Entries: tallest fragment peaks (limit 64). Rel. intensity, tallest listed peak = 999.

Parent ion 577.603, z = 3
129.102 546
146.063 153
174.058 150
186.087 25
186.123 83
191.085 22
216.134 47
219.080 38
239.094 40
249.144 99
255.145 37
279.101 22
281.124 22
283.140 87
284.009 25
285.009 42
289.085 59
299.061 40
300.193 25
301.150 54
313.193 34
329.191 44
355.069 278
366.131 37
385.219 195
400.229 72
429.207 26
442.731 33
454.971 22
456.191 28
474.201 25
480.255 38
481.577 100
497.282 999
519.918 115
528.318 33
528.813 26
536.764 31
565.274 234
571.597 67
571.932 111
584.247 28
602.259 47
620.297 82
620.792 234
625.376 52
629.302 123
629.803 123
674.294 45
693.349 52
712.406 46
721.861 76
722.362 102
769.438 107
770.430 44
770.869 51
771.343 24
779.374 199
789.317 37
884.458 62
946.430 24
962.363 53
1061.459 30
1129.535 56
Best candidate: [Acetyl]-MDGKQGGMDGSKPAGPR, 99%
Modified residues: acetylation on the N-terminus; Theoretical neutral mass: 1729.7876 Da; Backbone bonds with an ion: 13 of 16; Order not fixed by the main ion series: G7-M8, G15-R17
Peak annotations: 497.282 y5, 620.792 y13-NH3++, 565.274 y12++, 779.374 y16++, 385.219 y8++, 146.063 a1, 174.058 b1, 629.803 y13++ isotope, 629.302 y13++, 519.918 y16+++, 571.932 precursor-NH3+++, 722.362 y15++ isotope, 481.577 y15+++, 249.144 y5++, 186.123 int GK, 620.297 y13-H2O++, 721.861 y15++, 400.229 y4, 571.597 precursor-H2O+++, 884.458 y9, 289.085 b2, 1129.535 y12, 301.150 int DGK, 962.363 b9, 625.376 y6, 693.349 y14++, 216.134 int SK, 602.259 b5, 712.406 y7, 329.191 y3, 480.255 y5-NH3, 255.145 y2-NH3, 313.193 y6++, 442.731 y9++, 536.764 y11++, 584.247 b5-H2O, 456.191 b4-H2O, 429.207 int DGKQ, 474.201 b4, 186.087 int QG

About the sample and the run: The sample was obtained from Homo sapiens. Protease: trypsin. The data were collected using HCD fragmentation.